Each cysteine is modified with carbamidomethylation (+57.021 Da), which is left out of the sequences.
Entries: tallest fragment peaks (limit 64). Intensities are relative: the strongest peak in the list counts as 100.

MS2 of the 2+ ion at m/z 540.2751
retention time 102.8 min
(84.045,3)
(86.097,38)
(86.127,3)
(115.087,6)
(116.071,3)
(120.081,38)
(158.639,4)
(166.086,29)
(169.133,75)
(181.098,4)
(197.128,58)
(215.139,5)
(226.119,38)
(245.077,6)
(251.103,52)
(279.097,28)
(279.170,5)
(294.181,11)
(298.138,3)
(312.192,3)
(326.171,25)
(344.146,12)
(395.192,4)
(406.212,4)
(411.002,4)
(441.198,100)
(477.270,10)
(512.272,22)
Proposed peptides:
  DYVPQPTLF (near certain)
Modifications: none
Monoisotopic mass: 1078.5335 Da
Mass error: +2.0 ppm
Share of listed intensity explained: 37%
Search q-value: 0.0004
Assigned peaks: 84.045 = Imm-Q-17, 86.097 = Imm-L/I, 120.081 = Imm-F, 166.086 = y1, 251.103 = a2, 279.097 = b2, 279.170 = y2, 294.181 = int PTL-18, 312.192 = int PTL, 477.270 = y4

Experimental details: The sample originates from Microbacterium sp. enzyme=trypsin. The peptides were measured on Q Exactive HF.